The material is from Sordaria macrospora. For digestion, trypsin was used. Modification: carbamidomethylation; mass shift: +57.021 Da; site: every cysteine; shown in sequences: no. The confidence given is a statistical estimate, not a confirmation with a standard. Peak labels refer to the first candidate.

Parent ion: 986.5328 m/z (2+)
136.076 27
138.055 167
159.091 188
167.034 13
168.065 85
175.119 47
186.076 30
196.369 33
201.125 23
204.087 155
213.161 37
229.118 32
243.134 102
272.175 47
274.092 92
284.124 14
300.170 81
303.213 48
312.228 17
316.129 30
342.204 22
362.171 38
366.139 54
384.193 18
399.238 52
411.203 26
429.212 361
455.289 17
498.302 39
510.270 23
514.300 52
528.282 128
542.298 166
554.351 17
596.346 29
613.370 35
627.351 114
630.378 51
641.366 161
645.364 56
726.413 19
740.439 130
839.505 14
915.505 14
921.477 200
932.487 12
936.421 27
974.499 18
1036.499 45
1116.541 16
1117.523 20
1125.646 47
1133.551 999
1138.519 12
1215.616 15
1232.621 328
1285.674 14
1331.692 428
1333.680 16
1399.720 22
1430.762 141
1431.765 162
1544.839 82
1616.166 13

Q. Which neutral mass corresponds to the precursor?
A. 1971.051 Da [(m/z − 1.00728) × 2].

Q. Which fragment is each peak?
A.
y10	1133.55
y12	1331.69
b3	429.21
y11	1232.62
y8	921.48
Imm-W	159.09
b4	542.30
y13 isotope	1431.77
b5	641.37
y13	1430.76
b6	740.44
EWLV internal	528.28
y6-H2O	627.35
b2	243.13
WL internal	300.17
y6	645.36
WLV internal	399.24
a4	514.30
y2	303.21
y1	175.12
WL-CO internal	272.18
y9	1036.50
LV internal	213.16
a5	613.37
EW internal	316.13
b3-H2O	411.20
LVV internal	312.23
y10-NH3	1116.54
y11-NH3	1215.62
b7	839.51

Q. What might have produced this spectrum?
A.
* IEWLVVVPDFEGVGEKR, probability 99%
Probably mixed in: FVDVINCPIGIDPVSLSK (2+), giving b3 362.17, y6 630.38, y11 1125.65, y12 1285.67, y13 1399.72